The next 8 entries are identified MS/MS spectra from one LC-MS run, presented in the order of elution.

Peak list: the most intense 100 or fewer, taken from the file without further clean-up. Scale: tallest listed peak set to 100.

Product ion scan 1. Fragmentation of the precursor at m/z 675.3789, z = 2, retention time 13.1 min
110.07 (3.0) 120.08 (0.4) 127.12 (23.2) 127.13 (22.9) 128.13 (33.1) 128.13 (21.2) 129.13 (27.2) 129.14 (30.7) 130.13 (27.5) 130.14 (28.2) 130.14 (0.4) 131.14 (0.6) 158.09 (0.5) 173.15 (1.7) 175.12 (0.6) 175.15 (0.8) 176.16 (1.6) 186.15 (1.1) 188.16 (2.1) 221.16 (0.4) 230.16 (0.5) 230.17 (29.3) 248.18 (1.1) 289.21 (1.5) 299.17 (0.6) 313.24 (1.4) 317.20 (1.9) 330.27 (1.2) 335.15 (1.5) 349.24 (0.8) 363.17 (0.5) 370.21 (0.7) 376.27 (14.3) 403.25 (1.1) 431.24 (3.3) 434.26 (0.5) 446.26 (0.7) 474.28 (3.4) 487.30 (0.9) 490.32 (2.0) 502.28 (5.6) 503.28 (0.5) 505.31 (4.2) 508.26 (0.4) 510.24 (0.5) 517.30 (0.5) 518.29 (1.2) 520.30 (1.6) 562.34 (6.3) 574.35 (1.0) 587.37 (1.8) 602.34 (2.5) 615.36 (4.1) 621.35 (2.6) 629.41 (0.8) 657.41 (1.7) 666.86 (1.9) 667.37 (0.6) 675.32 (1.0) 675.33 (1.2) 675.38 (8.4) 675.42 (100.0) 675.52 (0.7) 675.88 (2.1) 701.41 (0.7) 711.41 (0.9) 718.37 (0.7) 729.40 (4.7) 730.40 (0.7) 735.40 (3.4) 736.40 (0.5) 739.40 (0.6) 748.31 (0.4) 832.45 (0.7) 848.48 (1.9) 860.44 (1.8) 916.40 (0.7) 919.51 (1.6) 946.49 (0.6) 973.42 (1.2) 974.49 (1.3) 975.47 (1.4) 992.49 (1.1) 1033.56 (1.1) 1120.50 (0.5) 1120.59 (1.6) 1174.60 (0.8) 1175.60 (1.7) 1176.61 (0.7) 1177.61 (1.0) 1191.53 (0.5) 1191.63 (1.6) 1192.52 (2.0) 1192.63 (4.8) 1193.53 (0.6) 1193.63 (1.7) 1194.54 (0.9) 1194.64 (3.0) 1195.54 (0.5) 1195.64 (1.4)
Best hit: (+229.16)-SNALNMNK(+229.16)
Match confidence: 0.99
Elemental formula: C51[13C]8H102N14[15N]2O17S
Theoretical neutral mass: 1348.7539 Da
Share of listed intensity explained: 65%
Precursor neutral mass: 1348.743 Da
Assignments: y(1) = 376.27 | y(2) = 490.32 | y(3) = 621.35 | y(4) = 735.40 | y(5) = 848.48 | y(6) = 919.51 | y(7) = 1033.56 | b(1) = 317.20 | b(2) = 431.24 | b(3) = 502.28 | b(4) = 615.36 | b(5) = 729.40 | b(6) = 860.44 | b(7) = 974.49 | y(4)-NH3 = 718.37 | a(1) = 289.21 | a(2) = 403.25 | a(3) = 474.28 | a(4) = 587.37 | a(5) = 701.41 | a(6) = 832.45 | a(7) = 946.49 | prec-NH3++ = 666.86 | prec++ = 675.38 | int. NAL = 299.17 | whole tag = 230.17 | reporter = 127.12 | reporter = 127.13 | reporter = 128.13 | reporter = 128.13 | reporter = 129.13 | reporter = 129.14 | reporter = 130.13 | reporter = 130.14 | reporter = 130.14 | reporter = 131.14 | b(3) M+1 = 503.28 | prec-NH3++ M+1 = 667.37 | prec++ M+1 = 675.88 | b(5) M+1 = 730.40 | y(4) M+1 = 736.40

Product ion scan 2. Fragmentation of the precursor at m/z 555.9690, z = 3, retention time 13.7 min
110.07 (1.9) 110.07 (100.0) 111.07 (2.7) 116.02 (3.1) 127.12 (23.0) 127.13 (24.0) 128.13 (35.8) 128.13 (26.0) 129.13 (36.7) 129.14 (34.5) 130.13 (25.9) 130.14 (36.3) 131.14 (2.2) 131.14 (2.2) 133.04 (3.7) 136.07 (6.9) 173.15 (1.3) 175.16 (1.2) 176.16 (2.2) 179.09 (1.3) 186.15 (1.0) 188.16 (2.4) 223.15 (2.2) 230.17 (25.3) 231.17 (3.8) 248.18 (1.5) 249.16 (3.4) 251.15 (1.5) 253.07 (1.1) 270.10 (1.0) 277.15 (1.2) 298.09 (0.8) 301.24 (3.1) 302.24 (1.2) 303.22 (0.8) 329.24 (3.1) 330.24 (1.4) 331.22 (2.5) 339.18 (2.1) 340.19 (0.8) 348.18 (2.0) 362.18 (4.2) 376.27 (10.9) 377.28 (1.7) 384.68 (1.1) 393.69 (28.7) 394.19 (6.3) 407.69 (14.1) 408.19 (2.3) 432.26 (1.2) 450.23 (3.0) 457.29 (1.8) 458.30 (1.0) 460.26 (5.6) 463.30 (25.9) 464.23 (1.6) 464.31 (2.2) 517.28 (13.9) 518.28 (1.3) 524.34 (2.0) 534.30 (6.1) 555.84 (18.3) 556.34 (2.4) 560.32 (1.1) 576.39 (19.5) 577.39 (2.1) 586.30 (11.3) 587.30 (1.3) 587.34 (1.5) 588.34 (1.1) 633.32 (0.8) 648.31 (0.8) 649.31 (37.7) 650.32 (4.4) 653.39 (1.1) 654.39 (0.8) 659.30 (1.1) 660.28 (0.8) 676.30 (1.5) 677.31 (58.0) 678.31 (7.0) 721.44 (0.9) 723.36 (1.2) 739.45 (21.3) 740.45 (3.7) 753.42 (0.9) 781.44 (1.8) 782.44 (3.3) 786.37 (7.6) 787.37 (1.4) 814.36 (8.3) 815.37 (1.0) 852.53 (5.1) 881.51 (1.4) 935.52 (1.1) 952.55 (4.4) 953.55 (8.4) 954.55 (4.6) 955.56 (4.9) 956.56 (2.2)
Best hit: (+229.16)-TEGC(+57.02)HLYLSK(+229.16)
Match confidence: 0.99
Elemental formula: C68[13C]8H122N16[15N]2O21S
Theoretical neutral mass: 1664.8962 Da
Share of listed intensity explained: 80%
Precursor neutral mass: 1664.885 Da
Assignments: y(1) = 376.27 | y(2) = 463.30 | y(3) = 576.39 | y(4) = 739.45 | y(5) = 852.53 | b(1) = 331.22 | b(2) = 460.26 | b(3) = 517.28 | b(4) = 677.31 | b(5) = 814.36 | b(5)++ = 407.69 | b(6)++ = 464.23 | y(2)-H2O++ = 223.15 | y(4)-H2O = 721.44 | b(4)-H2O = 659.30 | a(1) = 303.22 | a(2) = 432.26 | a(4) = 649.31 | a(5) = 786.37 | int. LY-CO = 249.16 | int. HL = 251.15 | int. C(+57.02)H-CO = 270.10 | int. LY = 277.15 | int. C(+57.02)H = 298.09 | immonium H = 110.07 | immonium C(cam) = 133.04 | immonium Y = 136.07 | whole tag = 230.17 | reporter = 127.12 | reporter = 127.13 | reporter = 128.13 | reporter = 128.13 | reporter = 129.13 | reporter = 129.14 | reporter = 130.13 | reporter = 130.14 | reporter = 131.14 | reporter = 131.14 | immonium H M+1 = 111.07 | whole tag M+1 = 231.17 | y(1) M+1 = 377.28 | b(5)++ M+1 = 408.19 | y(2) M+1 = 464.31 | b(3) M+1 = 518.28 | y(3) M+1 = 577.39 | a(4) M+1 = 650.32 | b(4) M+1 = 678.31 | y(4) M+1 = 740.45 | a(5) M+1 = 787.37 | b(5) M+1 = 815.37

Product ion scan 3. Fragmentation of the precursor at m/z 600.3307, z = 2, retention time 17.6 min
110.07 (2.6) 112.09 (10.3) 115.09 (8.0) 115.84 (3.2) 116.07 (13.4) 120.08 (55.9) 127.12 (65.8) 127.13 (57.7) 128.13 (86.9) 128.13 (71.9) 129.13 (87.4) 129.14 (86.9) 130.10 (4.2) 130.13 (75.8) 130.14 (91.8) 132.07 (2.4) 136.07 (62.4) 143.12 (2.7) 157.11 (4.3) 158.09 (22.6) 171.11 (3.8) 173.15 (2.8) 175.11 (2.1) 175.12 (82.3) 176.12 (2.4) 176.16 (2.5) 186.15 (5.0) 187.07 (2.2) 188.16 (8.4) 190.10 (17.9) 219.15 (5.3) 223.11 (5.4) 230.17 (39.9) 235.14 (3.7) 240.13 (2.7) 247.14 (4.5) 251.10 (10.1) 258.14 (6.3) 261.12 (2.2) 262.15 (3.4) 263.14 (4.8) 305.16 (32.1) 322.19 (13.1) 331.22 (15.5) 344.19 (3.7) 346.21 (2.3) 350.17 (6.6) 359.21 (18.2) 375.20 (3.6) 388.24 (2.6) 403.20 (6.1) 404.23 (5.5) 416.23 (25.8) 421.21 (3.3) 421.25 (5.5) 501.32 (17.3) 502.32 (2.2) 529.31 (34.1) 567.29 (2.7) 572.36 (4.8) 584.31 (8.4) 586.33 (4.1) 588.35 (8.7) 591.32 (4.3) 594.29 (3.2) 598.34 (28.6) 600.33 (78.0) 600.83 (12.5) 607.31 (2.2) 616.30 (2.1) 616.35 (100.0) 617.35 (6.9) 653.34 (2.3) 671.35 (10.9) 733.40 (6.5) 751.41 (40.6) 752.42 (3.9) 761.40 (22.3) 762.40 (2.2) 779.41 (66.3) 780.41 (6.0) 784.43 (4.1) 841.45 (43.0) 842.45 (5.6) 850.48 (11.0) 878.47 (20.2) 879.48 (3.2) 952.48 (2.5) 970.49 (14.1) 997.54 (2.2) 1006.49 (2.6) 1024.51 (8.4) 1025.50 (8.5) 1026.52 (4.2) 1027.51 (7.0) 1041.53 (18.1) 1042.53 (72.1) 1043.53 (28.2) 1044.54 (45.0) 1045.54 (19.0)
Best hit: (+229.16)-EGISYVFR
Match confidence: 0.99
Elemental formula: C53[13C]4H87N12[15N]O15
Theoretical neutral mass: 1198.6549 Da
Share of listed intensity explained: 82%
Precursor neutral mass: 1198.647 Da
Assignments: y(1) = 175.12 | y(2) = 322.19 | y(3) = 421.25 | y(4) = 584.31 | y(5) = 671.35 | y(6) = 784.43 | y(7) = 841.45 | b(1) = 359.21 | b(2) = 416.23 | b(3) = 529.31 | b(4) = 616.35 | b(5) = 779.41 | b(6) = 878.47 | y(1)-H2O = 157.11 | y(1)-NH3 = 158.09 | y(2)-NH3 = 305.16 | y(3)-NH3 = 404.23 | y(4)-NH3 = 567.29 | y(5)-H2O = 653.34 | b(4)-H2O = 598.34 | b(5)-H2O = 761.40 | a(1) = 331.22 | a(2) = 388.24 | a(3) = 501.32 | a(4) = 588.35 | a(5) = 751.41 | a(6) = 850.48 | prec-H2O++ = 591.32 | prec++ = 600.33 | int. GI-CO = 143.12 | int. GI = 171.11 | int. VF-CO = 219.15 | int. SY-CO = 223.11 | int. YV-CO = 235.14 | int. GIS-H2O = 240.13 | int. VF = 247.14 | int. SY = 251.10 | int. GIS = 258.14 | int. YV = 263.14 | int. SYV = 350.17 | int. GISY = 421.21 | immonium R-NH3 = 112.09 | immonium F = 120.08 | immonium Y = 136.07 | whole tag = 230.17 | reporter = 127.12 | reporter = 127.13 | reporter = 128.13 | reporter = 128.13 | reporter = 129.13 | reporter = 129.14 | reporter = 130.13 | reporter = 130.14 | y(1) M+1 = 176.12 | a(3) M+1 = 502.32 | prec++ M+1 = 600.83 | b(4) M+1 = 617.35 | a(5) M+1 = 752.42 | b(5)-H2O M+1 = 762.40 | b(5) M+1 = 780.41 | y(7) M+1 = 842.45 | b(6) M+1 = 879.48

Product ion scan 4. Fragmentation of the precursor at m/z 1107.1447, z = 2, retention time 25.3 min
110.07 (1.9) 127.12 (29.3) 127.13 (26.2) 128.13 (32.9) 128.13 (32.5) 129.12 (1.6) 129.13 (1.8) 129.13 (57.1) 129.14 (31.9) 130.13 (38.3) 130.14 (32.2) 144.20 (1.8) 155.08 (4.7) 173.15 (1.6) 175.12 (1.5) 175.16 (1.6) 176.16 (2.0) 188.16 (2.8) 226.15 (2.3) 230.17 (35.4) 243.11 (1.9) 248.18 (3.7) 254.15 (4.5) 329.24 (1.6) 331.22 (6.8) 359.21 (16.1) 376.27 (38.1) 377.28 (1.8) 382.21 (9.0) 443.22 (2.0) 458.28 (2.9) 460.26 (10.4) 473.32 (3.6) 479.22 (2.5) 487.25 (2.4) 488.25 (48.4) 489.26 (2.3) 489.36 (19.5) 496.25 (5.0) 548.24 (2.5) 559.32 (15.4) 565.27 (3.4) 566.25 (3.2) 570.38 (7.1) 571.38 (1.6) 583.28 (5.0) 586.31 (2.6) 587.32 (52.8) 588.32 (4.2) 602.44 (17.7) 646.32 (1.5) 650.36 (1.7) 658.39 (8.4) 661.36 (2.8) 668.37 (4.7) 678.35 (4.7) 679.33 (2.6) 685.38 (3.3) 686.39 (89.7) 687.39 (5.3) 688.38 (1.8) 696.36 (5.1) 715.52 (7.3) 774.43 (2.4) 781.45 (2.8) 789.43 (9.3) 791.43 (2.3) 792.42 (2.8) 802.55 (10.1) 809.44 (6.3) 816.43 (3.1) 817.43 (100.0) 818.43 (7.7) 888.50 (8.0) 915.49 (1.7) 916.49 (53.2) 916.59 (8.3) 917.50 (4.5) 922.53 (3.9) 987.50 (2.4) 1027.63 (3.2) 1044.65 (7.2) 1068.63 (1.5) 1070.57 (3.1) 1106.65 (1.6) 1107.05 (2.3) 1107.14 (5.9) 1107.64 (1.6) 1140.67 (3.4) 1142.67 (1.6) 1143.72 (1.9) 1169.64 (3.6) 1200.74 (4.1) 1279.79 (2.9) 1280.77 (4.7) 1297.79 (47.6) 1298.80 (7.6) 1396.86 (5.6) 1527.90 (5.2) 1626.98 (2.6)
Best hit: (+229.16)-EEVVMVPGVQNSLLLK(+229.16)
Match confidence: 0.99
Elemental formula: C94[13C]8H175N21[15N]2O28S
Theoretical neutral mass: 2212.2907 Da
Share of listed intensity explained: 89%
Precursor neutral mass: 2212.275 Da
Assignments: y(1) = 376.27 | y(2) = 489.36 | y(3) = 602.44 | y(4) = 715.52 | y(5) = 802.55 | y(6) = 916.59 | y(7) = 1044.65 | y(8) = 1143.72 | y(9) = 1200.74 | y(10) = 1297.79 | y(11) = 1396.86 | y(12) = 1527.90 | y(13) = 1626.98 | b(1) = 359.21 | b(2) = 488.25 | b(3) = 587.32 | b(4) = 686.39 | b(5) = 817.43 | b(6) = 916.49 | b(8) = 1070.57 | b(9) = 1169.64 | y(7)-NH3 = 1027.63 | y(10)-H2O = 1279.79 | y(10)-NH3 = 1280.77 | a(1) = 331.22 | a(2) = 460.26 | a(3) = 559.32 | a(4) = 658.39 | a(5) = 789.43 | a(6) = 888.50 | prec++ = 1107.14 | int. PG = 155.08 | int. QN = 243.11 | int. VPG = 254.15 | int. PGVQ = 382.21 | int. QNSL = 443.22 | int. PGVQN = 496.25 | int. PGVQNS = 583.28 | whole tag = 230.17 | reporter = 127.12 | reporter = 127.13 | reporter = 128.13 | reporter = 128.13 | reporter = 129.12 | reporter = 129.13 | reporter = 129.13 | reporter = 129.14 | reporter = 130.13 | reporter = 130.14 | y(1) M+1 = 377.28 | b(2) M+1 = 489.26 | b(3) M+1 = 588.32 | b(4) M+1 = 687.39 | b(5) M+1 = 818.43 | b(6) M+1 = 917.50 | prec++ M+1 = 1107.64 | y(10) M+1 = 1298.80

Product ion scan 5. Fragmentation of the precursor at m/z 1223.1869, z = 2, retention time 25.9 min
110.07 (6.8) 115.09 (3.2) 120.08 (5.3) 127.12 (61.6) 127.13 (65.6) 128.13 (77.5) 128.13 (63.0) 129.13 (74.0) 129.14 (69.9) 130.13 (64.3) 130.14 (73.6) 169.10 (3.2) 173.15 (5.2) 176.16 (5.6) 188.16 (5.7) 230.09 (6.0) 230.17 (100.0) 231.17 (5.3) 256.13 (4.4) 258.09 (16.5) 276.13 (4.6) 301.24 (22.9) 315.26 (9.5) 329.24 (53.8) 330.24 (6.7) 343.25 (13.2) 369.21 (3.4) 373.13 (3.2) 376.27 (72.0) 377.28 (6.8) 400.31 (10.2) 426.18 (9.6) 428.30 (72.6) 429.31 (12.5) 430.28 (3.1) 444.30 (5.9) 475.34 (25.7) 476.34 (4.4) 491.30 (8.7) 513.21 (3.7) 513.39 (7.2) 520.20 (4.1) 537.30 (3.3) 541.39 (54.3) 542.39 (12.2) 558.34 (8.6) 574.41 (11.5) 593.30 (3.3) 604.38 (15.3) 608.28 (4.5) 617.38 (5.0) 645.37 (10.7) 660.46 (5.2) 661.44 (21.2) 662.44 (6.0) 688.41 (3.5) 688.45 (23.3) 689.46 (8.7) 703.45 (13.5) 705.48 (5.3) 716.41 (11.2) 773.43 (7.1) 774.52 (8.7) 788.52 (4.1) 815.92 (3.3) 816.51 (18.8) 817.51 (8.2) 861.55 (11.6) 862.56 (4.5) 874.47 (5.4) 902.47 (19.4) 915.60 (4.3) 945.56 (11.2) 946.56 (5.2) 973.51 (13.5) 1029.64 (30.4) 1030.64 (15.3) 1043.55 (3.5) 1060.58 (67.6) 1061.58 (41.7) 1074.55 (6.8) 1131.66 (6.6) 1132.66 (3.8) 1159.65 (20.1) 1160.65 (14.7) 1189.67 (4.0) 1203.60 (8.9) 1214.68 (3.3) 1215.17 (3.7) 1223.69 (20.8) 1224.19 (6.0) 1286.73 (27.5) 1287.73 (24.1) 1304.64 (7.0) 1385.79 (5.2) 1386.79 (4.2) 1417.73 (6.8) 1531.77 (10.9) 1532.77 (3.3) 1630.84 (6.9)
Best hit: (+229.16)-VVIFQEDVPC(+57.02)PASLSVVK(+229.16)
Match confidence: 0.99
Elemental formula: C106[13C]8H187N23[15N]2O31S
Theoretical neutral mass: 2444.3755 Da
Share of listed intensity explained: 84%
Precursor neutral mass: 2444.359 Da
Assignments: y(1) = 376.27 | y(2) = 475.34 | y(3) = 574.41 | y(4) = 661.44 | y(5) = 774.52 | y(6) = 861.55 | y(8) = 1029.64 | y(9) = 1189.67 | y(10) = 1286.73 | y(11) = 1385.79 | b(1) = 329.24 | b(2) = 428.30 | b(3) = 541.39 | b(4) = 688.45 | b(5) = 816.51 | b(6) = 945.56 | b(7) = 1060.58 | b(8) = 1159.65 | b(7)-NH3 = 1043.55 | a(1) = 301.24 | a(2) = 400.31 | a(3) = 513.39 | a(4) = 660.46 | a(5) = 788.52 | a(8) = 1131.66 | prec-NH3++ = 1214.68 | int. PA = 169.10 | int. PC(+57.02)-CO = 230.09 | int. PAS = 256.13 | int. PC(+57.02) = 258.09 | int. FQ = 276.13 | int. PASL = 369.21 | int. QED = 373.13 | int. PC(+57.02)PA = 426.18 | int. PC(+57.02)PAS = 513.21 | int. FQED = 520.20 | immonium F = 120.08 | whole tag = 230.17 | reporter = 127.12 | reporter = 127.13 | reporter = 128.13 | reporter = 128.13 | reporter = 129.13 | reporter = 129.14 | reporter = 130.13 | reporter = 130.14 | whole tag M+1 = 231.17 | b(1) M+1 = 330.24 | y(1) M+1 = 377.28 | b(2) M+1 = 429.31 | y(2) M+1 = 476.34 | b(3) M+1 = 542.39 | y(4) M+1 = 662.44 | b(4) M+1 = 689.46 | b(5) M+1 = 817.51 | y(6) M+1 = 862.56 | b(6) M+1 = 946.56 | y(8) M+1 = 1030.64 | b(7) M+1 = 1061.58 | a(8) M+1 = 1132.66 | b(8) M+1 = 1160.65 | prec-NH3++ M+1 = 1215.17 | y(10) M+1 = 1287.73 | y(11) M+1 = 1386.79

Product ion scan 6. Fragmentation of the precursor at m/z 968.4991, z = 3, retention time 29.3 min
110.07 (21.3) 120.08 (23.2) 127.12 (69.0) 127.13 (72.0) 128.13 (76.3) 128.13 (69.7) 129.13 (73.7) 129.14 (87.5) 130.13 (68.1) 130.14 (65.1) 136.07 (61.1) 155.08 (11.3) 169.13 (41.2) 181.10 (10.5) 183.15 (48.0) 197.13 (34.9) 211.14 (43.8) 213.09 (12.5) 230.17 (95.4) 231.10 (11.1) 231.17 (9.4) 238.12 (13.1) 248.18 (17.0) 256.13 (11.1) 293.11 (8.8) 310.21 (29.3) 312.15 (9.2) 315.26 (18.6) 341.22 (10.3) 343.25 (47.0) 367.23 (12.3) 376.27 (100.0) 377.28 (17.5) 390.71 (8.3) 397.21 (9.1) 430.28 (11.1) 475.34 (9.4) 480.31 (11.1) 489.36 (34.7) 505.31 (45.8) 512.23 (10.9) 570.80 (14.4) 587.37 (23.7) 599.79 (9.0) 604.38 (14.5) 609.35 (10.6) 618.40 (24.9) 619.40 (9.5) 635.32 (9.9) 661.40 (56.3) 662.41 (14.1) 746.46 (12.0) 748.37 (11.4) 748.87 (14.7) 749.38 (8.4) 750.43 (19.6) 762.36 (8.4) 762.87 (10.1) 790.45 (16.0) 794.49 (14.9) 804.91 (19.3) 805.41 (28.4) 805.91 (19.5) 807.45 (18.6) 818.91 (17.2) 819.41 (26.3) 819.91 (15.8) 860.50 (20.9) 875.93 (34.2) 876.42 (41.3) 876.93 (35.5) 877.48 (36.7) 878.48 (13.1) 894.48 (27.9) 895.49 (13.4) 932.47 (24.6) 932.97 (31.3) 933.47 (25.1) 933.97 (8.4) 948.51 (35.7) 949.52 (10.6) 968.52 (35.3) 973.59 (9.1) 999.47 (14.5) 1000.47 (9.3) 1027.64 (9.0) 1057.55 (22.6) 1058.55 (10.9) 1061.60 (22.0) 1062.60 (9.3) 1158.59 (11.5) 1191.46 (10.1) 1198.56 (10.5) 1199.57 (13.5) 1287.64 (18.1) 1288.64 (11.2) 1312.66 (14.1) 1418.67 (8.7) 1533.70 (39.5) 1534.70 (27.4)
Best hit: (+229.16)-IPFYGSYTEMDPVIIASEGVEK(+229.16)
Match confidence: 0.99
Elemental formula: C128[13C]8H209N25[15N]2O40S
Theoretical neutral mass: 2902.5080 Da
Share of listed intensity explained: 60%
Precursor neutral mass: 2902.475 Da
Assignments: y(1) = 376.27 | y(2) = 505.31 | y(3) = 604.38 | y(4) = 661.40 | y(5) = 790.45 | y(6) = 877.48 | y(7) = 948.51 | y(8) = 1061.60 | b(1) = 343.25 | b(3) = 587.37 | b(4) = 750.43 | b(5) = 807.45 | b(6) = 894.48 | b(7) = 1057.55 | b(8) = 1158.59 | b(9) = 1287.64 | b(10) = 1418.67 | b(11) = 1533.70 | a(1) = 315.26 | int. PVI = 310.21 | int. DPV = 312.15 | immonium F = 120.08 | immonium Y = 136.07 | whole tag = 230.17 | reporter = 127.12 | reporter = 127.13 | reporter = 128.13 | reporter = 128.13 | reporter = 129.13 | reporter = 129.14 | reporter = 130.13 | reporter = 130.14 | whole tag M+1 = 231.17 | y(1) M+1 = 377.28 | y(4) M+1 = 662.41 | y(6) M+1 = 878.48 | b(6) M+1 = 895.49 | y(7) M+1 = 949.52 | b(7) M+1 = 1058.55 | y(8) M+1 = 1062.60 | b(9) M+1 = 1288.64 | b(11) M+1 = 1534.70

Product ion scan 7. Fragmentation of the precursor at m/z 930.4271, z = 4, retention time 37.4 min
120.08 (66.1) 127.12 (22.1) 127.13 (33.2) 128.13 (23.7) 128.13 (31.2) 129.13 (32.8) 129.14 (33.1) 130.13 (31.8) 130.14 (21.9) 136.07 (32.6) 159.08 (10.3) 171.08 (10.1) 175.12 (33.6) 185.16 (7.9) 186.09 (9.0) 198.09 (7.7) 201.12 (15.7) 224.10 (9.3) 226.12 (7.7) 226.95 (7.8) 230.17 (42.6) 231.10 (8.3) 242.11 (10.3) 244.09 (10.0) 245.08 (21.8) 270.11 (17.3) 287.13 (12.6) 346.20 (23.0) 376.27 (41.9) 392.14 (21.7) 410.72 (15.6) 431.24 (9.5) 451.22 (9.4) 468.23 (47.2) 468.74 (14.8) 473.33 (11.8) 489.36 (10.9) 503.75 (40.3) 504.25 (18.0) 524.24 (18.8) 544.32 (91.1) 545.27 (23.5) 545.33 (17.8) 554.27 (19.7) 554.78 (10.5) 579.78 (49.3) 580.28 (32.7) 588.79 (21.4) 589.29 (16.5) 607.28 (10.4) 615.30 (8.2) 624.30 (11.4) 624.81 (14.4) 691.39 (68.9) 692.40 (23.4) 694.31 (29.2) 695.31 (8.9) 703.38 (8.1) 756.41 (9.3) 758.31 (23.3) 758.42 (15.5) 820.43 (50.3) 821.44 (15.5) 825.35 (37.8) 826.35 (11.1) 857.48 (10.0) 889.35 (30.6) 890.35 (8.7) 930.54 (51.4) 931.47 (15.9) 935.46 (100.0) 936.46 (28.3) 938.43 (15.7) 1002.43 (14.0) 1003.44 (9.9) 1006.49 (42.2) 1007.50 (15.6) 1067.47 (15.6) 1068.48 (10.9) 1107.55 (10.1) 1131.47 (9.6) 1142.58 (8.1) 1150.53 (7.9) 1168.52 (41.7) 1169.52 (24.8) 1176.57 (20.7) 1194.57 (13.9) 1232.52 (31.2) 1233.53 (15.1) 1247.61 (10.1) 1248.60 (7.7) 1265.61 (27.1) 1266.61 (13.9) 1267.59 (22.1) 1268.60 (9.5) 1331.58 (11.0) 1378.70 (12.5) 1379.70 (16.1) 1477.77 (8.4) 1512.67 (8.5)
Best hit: (+229.16)-SNLFEDATSALVTGQSYENMVTEIMSM(+15.99)GYER
Match confidence: 0.98
Elemental formula: C155[13C]4H249N38[15N]O57S3
Theoretical neutral mass: 3717.7051 Da
Share of listed intensity explained: 70%
Precursor neutral mass: 3717.679 Da
Assignments: y(1) = 175.12 | y(4) = 524.24 | y(6) = 758.31 | y(7) = 889.35 | y(8) = 1002.43 | y(9) = 1131.47 | y(10) = 1232.52 | y(11) = 1331.58 | b(2) = 431.24 | b(3) = 544.32 | b(4) = 691.39 | b(5) = 820.43 | b(6) = 935.46 | b(7) = 1006.49 | b(8) = 1107.55 | b(9) = 1194.57 | b(10) = 1265.61 | b(11) = 1378.70 | b(12) = 1477.77 | y(2)-NH3 = 287.13 | y(5)-CH4SO = 607.28 | y(6)-CH4SO = 694.31 | y(7)-CH4SO = 825.35 | y(8)-CH4SO = 938.43 | y(9)-CH4SO = 1067.47 | y(10)-CH4SO = 1168.52 | y(11)-CH4SO = 1267.59 | y(13)-CH4SO = 1512.67 | b(9)-H2O = 1176.57 | b(10)-H2O = 1247.61 | int. SA = 159.08 | int. GQ = 186.09 | int. VT = 201.12 | int. TE = 231.10 | int. EN = 244.09 | int. ED = 245.08 | int. FED = 392.14 | immonium F = 120.08 | immonium Y = 136.07 | whole tag = 230.17 | reporter = 127.12 | reporter = 127.13 | reporter = 128.13 | reporter = 128.13 | reporter = 129.13 | reporter = 129.14 | reporter = 130.13 | reporter = 130.14 | b(3) M+1 = 545.33 | b(4) M+1 = 692.40 | y(6)-CH4SO M+1 = 695.31 | b(5) M+1 = 821.44 | y(7)-CH4SO M+1 = 826.35 | y(7) M+1 = 890.35 | b(6) M+1 = 936.46 | y(8) M+1 = 1003.44 | b(7) M+1 = 1007.50 | y(9)-CH4SO M+1 = 1068.48 | y(10)-CH4SO M+1 = 1169.52 | y(10) M+1 = 1233.53 | b(10)-H2O M+1 = 1248.60 | b(10) M+1 = 1266.61 | y(11)-CH4SO M+1 = 1268.60 | b(11) M+1 = 1379.70

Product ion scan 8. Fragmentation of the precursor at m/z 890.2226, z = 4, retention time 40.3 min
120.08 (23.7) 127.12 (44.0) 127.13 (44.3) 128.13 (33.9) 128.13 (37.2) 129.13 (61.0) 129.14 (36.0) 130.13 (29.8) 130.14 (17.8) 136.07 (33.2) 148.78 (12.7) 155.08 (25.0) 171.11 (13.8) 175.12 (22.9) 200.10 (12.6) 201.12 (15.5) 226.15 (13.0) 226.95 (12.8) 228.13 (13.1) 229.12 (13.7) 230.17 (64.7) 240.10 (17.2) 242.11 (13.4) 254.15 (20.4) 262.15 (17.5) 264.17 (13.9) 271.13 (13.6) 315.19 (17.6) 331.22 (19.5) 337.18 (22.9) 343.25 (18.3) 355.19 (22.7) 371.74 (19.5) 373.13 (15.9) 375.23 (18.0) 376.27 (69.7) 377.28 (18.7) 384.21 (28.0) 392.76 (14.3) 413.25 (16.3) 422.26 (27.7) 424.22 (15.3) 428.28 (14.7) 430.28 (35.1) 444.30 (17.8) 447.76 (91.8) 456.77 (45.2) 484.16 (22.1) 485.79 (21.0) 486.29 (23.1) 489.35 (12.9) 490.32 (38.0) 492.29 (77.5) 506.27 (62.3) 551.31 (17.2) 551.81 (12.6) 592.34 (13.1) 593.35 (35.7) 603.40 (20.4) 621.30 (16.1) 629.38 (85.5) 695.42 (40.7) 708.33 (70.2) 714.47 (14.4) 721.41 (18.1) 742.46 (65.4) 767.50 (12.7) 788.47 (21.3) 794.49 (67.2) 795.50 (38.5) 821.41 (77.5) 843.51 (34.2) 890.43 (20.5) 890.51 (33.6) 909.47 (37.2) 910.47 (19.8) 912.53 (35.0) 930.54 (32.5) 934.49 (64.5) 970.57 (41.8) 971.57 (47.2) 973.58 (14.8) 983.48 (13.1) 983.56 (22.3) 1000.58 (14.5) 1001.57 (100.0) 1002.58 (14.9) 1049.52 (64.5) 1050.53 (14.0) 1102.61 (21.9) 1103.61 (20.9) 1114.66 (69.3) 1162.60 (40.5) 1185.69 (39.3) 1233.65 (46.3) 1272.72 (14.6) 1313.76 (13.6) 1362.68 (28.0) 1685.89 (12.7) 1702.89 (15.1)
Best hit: (+229.16)-ITGQLTSAIAQQEDVAVQLEALDILSDMLSR
Match confidence: 0.99
Elemental formula: C150[13C]4H262N39[15N]O53S
Theoretical neutral mass: 3556.8861 Da
Share of listed intensity explained: 50%
Precursor neutral mass: 3556.861 Da
Assignments: y(1) = 175.12 | y(2) = 262.15 | y(3) = 375.23 | y(4) = 506.27 | y(5) = 621.30 | y(6) = 708.33 | y(7) = 821.41 | y(8) = 934.49 | y(9) = 1049.52 | y(10) = 1162.60 | y(11) = 1233.65 | y(12) = 1362.68 | y(15) = 1702.89 | b(1) = 343.25 | b(2) = 444.30 | b(4) = 629.38 | b(5) = 742.46 | b(6) = 843.51 | b(7) = 930.54 | b(8) = 1001.57 | b(9) = 1114.66 | b(10) = 1185.69 | b(14) = 1685.89 | b(7)-H2O = 912.53 | b(8)-H2O = 983.56 | a(5) = 714.47 | a(8) = 973.58 | int. QED = 373.13 | whole tag = 230.17 | reporter = 127.12 | reporter = 127.13 | reporter = 128.13 | reporter = 128.13 | reporter = 129.13 | reporter = 129.14 | reporter = 130.13 | reporter = 130.14 | b(8) M+1 = 1002.58 | y(9) M+1 = 1050.53

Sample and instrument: They suggest casein labelled with tandem mass tags (TMT) and measured in four runs, possibly as a method or standard test. Digestion protease: trypsin. For these spectra the fragmentation method was HCD.